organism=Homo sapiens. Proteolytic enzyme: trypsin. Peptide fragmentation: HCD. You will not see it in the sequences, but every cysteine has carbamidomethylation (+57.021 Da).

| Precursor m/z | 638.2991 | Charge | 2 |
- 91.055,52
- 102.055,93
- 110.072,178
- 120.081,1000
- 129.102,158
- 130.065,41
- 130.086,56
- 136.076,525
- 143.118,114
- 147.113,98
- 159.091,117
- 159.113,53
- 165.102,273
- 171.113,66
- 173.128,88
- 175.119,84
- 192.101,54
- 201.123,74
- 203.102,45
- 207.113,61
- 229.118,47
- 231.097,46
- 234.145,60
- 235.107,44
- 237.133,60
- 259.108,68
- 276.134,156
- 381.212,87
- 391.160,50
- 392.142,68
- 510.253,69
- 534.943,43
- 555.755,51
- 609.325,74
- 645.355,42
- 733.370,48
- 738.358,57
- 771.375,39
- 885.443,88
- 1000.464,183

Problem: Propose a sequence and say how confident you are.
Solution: FQDFEVEFSK
Probability correct: 0.99

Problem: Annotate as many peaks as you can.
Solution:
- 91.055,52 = unassigned
- 102.055,93 = E immonium
- 110.072,178 = unassigned
- 120.081,1000 = F immonium
- 129.102,158 = y1-H2O
- 130.065,41 = unassigned
- 130.086,56 = y1-NH3
- 136.076,525 = unassigned
- 143.118,114 = unassigned
- 147.113,98 = y1
- 159.091,117 = unassigned
- 159.113,53 = unassigned
- 165.102,273 = unassigned
- 171.113,66 = unassigned
- 173.128,88 = unassigned
- 175.119,84 = unassigned
- 192.101,54 = unassigned
- 201.123,74 = internal EV-CO
- 203.102,45 = unassigned
- 207.113,61 = internal FS-CO
- 229.118,47 = internal EV
- 231.097,46 = unassigned
- 234.145,60 = y2
- 235.107,44 = internal FS
- 237.133,60 = unassigned
- 259.108,68 = b2-NH3
- 276.134,156 = b2
- 381.212,87 = y3
- 391.160,50 = b3
- 392.142,68 = internal DFE
- 510.253,69 = y4
- 534.943,43 = unassigned
- 555.755,51 = y9-H2O^2
- 609.325,74 = y5
- 645.355,42 = unassigned
- 733.370,48 = unassigned
- 738.358,57 = y6
- 771.375,39 = unassigned
- 885.443,88 = y7
- 1000.464,183 = y8

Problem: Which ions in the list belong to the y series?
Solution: y1, y2, y3, y4, y5, y6, y7 and y8.

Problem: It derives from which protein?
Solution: Intermembrane lipid transfer protein VPS13D (VPS13D, Q5THJ4), residues 1647 to 1656.

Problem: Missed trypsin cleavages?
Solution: Zero missed sites.